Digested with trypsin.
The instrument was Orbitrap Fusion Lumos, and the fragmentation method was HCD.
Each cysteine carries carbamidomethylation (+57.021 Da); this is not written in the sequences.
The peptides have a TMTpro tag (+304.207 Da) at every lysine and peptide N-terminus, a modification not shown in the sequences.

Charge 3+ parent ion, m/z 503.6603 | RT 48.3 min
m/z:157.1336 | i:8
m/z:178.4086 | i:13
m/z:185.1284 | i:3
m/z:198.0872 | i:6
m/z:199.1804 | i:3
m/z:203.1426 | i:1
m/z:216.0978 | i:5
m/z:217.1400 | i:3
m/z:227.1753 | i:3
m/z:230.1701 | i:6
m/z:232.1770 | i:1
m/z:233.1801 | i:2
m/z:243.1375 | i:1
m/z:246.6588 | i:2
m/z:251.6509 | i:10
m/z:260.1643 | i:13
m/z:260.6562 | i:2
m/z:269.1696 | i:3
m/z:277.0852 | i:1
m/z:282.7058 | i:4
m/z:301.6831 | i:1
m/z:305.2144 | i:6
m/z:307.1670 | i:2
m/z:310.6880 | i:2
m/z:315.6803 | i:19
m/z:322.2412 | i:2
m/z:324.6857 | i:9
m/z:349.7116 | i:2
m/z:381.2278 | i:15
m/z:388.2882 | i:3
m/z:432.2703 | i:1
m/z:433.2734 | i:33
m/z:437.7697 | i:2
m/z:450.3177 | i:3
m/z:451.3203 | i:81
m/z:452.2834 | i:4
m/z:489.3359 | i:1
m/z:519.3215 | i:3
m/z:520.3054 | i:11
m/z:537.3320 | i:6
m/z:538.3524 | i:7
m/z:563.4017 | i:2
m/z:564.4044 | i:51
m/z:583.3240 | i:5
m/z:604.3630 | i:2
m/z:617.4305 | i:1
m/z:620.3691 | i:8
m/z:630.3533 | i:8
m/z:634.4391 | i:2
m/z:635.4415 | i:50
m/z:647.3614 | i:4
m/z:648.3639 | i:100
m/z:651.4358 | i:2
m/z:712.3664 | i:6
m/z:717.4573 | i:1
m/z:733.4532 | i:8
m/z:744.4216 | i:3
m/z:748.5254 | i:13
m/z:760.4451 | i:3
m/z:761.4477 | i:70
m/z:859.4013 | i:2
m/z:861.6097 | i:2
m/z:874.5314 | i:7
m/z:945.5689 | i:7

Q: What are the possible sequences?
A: QSQLLALK, secure, 99%

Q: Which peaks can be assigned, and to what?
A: 648.3639: b3, 451.3203: y1, 761.4477: b4, 564.4044: y2, 635.4415: y3, 433.2734: b1, 748.5254: y4, 520.3054: b2, 733.4532: a4, 630.3533: b3-H2O, 620.3691: a3, 157.1336: internal LA-CO, 874.5314: b5, 945.5689: b6, 305.2144: cleaved tag, 198.0872: internal SQ-H2O, 216.0978: internal SQ, 282.7058: y2^2+, 744.4216: b4-NH3, 185.1284: internal LA, 199.1804: internal LL-CO, 227.1753: internal LL, 861.6097: y5, 617.4305: y3-H2O

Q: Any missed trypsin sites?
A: None were missed.